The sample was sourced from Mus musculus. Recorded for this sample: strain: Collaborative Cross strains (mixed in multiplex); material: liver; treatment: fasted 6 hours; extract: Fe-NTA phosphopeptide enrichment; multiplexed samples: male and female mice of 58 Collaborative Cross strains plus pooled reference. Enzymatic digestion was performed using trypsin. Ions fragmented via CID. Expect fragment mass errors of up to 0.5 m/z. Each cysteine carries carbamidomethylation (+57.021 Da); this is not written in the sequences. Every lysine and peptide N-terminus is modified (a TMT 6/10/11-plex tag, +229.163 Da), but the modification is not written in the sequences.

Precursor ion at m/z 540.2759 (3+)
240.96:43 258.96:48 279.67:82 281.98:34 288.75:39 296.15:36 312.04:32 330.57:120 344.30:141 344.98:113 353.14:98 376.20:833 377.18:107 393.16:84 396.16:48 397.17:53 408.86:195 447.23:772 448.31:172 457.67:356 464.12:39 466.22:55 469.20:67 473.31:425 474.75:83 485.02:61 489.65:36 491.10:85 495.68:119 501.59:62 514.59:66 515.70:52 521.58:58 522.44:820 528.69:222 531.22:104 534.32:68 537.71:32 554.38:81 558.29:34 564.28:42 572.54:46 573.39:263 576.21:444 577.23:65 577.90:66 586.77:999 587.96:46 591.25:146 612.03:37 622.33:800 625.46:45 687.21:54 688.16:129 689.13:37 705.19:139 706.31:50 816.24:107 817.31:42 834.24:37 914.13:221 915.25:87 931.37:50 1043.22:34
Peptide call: S(ph)PPPPEEEAK 99%
Protein's organism: Mus musculus
Order taken from the database: none
Assignments:
y_1: 376.20
y_2: 447.23
y_3: 576.21
y_4: 705.19
y_4++: 353.14
y_5: 834.24
y_6: 931.37
y_7++: 514.59
b_1: 397.17
b_3: 591.25
b_4: 688.16
b_5++: 393.16
b_6++: 457.67
b_7: 1043.22
b_7++: 522.44
b_8++: 586.77
b_9++: 622.33
y_3-H2O: 558.29
y_8-H2O++: 554.38
b_2-H3PO4: 396.16
b_5-H3PO4++: 344.30
b_7-H3PO4++: 473.31
b_8-H3PO4++: 537.71
b_9-H3PO4++: 573.39
b_6-H3PO4++ or y_5-H2O++: 408.86
b_6-H3PO4 or y_5-H2O: 816.24
y_1 M+1: 377.18
y_2 M+1: 448.31
y_3 M+1: 577.23
b_4 M+1: 689.13
y_4 M+1: 706.31